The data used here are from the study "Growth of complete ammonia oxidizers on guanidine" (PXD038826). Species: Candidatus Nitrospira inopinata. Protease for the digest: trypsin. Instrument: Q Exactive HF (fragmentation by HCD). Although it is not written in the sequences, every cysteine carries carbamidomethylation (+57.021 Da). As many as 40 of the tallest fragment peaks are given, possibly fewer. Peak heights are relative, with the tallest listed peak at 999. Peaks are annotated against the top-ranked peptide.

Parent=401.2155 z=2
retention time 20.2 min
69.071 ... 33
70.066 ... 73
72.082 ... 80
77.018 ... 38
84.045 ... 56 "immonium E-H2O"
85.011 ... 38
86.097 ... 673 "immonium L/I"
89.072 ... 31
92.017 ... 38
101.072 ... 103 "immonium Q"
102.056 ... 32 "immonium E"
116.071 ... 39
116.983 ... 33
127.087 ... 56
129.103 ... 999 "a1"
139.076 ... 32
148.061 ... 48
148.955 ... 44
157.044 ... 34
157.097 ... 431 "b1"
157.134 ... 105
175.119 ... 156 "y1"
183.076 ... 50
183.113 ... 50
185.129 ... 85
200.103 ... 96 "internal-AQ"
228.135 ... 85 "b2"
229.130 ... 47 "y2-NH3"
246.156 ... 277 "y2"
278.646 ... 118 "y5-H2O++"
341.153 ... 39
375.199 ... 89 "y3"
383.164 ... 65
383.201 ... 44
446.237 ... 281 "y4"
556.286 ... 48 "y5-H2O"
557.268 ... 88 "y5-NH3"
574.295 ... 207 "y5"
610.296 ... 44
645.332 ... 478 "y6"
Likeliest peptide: (carb)-IAQAEAR (probable, 90%)
Modified residues: carbamylation on the N-terminus; Elemental formula: C32H56N12O12; Mass error: +3.0 ppm; Matched intensity: 79%; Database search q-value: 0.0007; Source protein: Toluene efflux pump periplasmic linker protein TtgA (ttgA, A0A0S4KRY5); Residues: 110-116; Neutral mass: 800.416 Da